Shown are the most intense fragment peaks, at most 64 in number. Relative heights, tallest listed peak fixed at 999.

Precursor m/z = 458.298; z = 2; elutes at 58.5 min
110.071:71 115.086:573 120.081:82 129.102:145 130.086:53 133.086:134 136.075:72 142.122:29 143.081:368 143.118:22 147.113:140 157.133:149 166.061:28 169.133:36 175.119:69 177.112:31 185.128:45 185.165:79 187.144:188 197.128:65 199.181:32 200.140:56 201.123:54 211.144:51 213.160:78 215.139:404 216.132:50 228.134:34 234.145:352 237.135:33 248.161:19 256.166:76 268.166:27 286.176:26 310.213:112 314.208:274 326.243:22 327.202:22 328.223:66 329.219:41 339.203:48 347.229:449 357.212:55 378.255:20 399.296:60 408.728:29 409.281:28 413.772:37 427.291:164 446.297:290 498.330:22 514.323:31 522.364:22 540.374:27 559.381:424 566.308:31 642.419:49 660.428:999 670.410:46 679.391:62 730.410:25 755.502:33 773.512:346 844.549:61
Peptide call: AAITLVLSK
ID confidence: 90%
Other contenders: AALTIVISK (prob. 10%)
Backbone bonds with an ion: 8 of 8 | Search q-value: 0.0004
Ion assignments (top candidate):
660.428 y6
115.086 a2
347.229 y3
559.381 y5
215.139 y4-NH3^2
143.081 b2
234.145 y2
773.512 y7
446.297 y4
314.208 int TLV
427.291 int ITLV
157.133 int AI-CO
129.102 y1-H2O
147.113 y1
310.213 int ITL-H2O
185.165 int LV-CO
213.160 int LV
256.166 b3
328.223 int ITL
844.549 y8
357.212 b4
201.123 int LS
130.086 y1-NH3
216.132 y2-H2O
642.419 y6-H2O
339.203 b4-H2O
185.128 int AI
329.219 y3-H2O
413.772 y8-H2O^2
755.502 y7-H2O
268.166 int AIT-H2O
286.176 int AIT
326.243 int LVL
378.255 y7-H2O^2

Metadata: Proteins were cut into peptides with trypsin. Instrument: Orbitrap Exploris 480, HCD.